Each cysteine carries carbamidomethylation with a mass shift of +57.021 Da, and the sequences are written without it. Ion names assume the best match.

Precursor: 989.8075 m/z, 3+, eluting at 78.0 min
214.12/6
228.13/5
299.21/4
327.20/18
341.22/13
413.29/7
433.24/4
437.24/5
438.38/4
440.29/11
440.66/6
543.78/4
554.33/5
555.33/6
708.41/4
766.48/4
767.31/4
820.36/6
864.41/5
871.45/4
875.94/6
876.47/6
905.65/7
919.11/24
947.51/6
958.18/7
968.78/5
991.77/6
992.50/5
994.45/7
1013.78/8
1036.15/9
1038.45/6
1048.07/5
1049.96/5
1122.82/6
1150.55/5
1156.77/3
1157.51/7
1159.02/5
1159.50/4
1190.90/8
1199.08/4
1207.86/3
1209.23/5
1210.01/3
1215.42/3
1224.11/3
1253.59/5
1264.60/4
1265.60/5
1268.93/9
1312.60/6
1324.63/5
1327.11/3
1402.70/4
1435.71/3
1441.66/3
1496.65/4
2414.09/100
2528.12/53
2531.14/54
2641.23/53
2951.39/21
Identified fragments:
b2: 214.12
internal NI: 228.13
a3: 299.21
b3: 327.20
internal NII: 341.22
b4: 440.29
y8++: 543.78
b5: 554.33
y5: 708.41
y13++: 864.41
y6: 871.45
b8-NH3: 876.47
y15++: 994.45
y18++: 1159.02
y21-NH3++: 1312.60
y11: 1435.71
y19: 2414.09
y20: 2528.12
y21: 2641.23
Shortlist:
#1 VNIINPIESEMYEDYANTYYELRK 90%
PTMs: none
Molecular formula: C133H199N31O44S
Backbone bonds with an ion: 11 of 23
Species: Flavobacterium johnsoniae
Residues whose order the peaks leave open: V1-N2, I7-S9, E10-M11, Y12-E13, D14-A16, N17-T18, Y20-K24

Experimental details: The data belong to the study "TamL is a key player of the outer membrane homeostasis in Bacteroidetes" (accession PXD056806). The sample comes from Flavobacterium johnsoniae. Enzymatic digestion was performed using trypsin. MS/MS acquired on timsTOF Pro.